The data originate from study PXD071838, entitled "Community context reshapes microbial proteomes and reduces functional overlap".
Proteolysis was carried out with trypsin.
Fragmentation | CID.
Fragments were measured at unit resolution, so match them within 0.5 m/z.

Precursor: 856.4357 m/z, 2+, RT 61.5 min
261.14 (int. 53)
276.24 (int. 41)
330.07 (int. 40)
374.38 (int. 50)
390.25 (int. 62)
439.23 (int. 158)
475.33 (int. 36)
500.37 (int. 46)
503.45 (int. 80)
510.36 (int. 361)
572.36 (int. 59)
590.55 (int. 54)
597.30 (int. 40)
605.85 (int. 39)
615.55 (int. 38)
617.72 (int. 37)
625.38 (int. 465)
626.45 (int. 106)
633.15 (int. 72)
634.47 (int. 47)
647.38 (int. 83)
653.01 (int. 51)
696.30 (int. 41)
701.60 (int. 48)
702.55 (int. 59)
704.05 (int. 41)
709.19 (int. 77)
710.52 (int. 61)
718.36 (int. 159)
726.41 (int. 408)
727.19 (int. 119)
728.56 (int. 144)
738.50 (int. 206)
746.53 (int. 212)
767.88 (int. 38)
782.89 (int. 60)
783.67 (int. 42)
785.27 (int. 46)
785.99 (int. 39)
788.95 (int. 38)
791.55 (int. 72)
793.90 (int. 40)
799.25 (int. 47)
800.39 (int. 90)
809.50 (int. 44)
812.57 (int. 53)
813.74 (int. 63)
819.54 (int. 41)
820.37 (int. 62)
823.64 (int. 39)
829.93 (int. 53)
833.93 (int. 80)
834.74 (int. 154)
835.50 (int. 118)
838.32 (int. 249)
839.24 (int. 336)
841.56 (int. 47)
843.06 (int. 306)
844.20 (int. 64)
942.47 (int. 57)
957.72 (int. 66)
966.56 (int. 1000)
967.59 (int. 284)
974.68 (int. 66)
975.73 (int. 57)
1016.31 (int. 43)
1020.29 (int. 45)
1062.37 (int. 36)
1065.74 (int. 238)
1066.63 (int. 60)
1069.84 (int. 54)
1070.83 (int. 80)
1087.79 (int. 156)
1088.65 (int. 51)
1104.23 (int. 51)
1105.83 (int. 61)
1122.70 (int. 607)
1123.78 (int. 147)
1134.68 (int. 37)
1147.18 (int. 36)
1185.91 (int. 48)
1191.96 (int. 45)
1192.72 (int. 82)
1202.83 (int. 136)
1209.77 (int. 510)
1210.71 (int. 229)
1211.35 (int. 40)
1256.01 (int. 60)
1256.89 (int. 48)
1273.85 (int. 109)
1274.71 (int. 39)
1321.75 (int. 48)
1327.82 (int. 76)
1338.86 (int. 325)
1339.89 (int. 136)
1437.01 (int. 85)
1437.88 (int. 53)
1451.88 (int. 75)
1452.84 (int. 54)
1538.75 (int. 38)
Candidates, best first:
* LFIESGVNNIDAYTR 0.99
Calculated mass: 1710.8577 Da
Backbone bonds with an ion: 12 of 14
Protein match: Type VII secretion protein EssC, C-terminal domain-containing protein (SAMN02745229_00377, A0A1M5SRS4)
Measured neutral mass: 1710.857 Da
Residues whose order the peaks leave open: T14-R15
Peak identities: 966.56 is y8, 1122.70 is y10, 1209.77 is y11, 625.38 is y5, 726.41 is y13 2+, 510.36 is y4, 1338.86 is y12, 967.59 is y8 isotope, 1065.74 is y9, 1210.71 is y11 isotope, 746.53 is b7, 738.50 is y6, 439.23 is y3, 1087.79 is b10, 1123.78 is y10 isotope, 728.56 is b7-H2O, 1339.89 is y12 isotope, 1202.83 is b11, 1273.85 is b12, 626.45 is y5 isotope, 800.39 is y14 2+, 1437.01 is b13, 647.38 is b6, 1192.72 is y11-NH3, 503.45 is b4, 1451.88 is y13, 974.68 is b9, 1066.63 is y9 isotope, 572.36 is b5-H2O, 1452.84 is y13 isotope, 590.55 is b5, 1437.88 is b13 isotope, 1088.65 is b10 isotope, 374.38 is b3, 1321.75 is y12-NH3, 276.24 is y2, 1274.71 is b12 isotope